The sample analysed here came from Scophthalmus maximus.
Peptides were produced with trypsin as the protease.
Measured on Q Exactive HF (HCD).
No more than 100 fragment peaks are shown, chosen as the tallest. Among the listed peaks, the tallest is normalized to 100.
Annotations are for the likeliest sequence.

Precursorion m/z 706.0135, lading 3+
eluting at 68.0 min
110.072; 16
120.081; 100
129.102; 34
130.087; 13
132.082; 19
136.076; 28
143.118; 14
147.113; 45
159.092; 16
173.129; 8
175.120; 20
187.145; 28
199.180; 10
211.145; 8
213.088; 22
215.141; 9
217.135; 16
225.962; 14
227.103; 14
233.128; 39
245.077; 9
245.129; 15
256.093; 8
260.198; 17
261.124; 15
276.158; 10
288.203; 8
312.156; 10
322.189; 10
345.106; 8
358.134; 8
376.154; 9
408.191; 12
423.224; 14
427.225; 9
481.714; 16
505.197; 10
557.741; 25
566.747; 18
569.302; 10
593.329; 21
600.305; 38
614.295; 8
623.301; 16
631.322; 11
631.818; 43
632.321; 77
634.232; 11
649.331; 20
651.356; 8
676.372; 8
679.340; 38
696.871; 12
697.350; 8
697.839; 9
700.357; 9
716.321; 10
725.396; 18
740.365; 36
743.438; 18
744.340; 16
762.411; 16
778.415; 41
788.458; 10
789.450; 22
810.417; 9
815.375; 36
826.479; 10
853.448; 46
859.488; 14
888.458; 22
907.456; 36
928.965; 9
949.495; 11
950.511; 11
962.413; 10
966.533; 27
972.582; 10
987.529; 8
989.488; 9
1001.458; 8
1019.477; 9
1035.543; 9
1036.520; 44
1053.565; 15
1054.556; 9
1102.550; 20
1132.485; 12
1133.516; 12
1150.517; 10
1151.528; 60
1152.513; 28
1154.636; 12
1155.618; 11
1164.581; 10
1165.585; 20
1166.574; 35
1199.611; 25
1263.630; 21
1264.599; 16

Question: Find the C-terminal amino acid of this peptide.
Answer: Lysine, i.e. K.

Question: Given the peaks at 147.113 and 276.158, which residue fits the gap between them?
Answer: With a residue mass of 129.043, glutamate (E) matches the gap of 129.045.

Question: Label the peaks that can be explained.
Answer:
imm(F) 120.081
y7 853.448
y1 147.113
y6 740.365
b8 815.375
y1-H2O 129.102
y8 966.533
y7-CH4SO 789.450
y5 593.329
b7 744.340
y9 1053.565
y3 423.224
y1-NH3 130.087
b11-H2O 1132.485
b9 962.413
y2 276.158
y10-NH3++ 569.302
y7++ 427.225

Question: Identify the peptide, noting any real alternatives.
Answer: VPSTETEAM[Oxidation]TSLLM[Oxidation]GLFEK - firm, 99%

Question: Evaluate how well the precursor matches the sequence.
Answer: Since the calculated m/z is 706.0111, the error works out to +3.4 ppm.

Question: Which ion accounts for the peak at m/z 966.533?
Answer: m/z 966.533 is due to y8, that is, the last 8 residues (LLMGLFEK), charge 1+.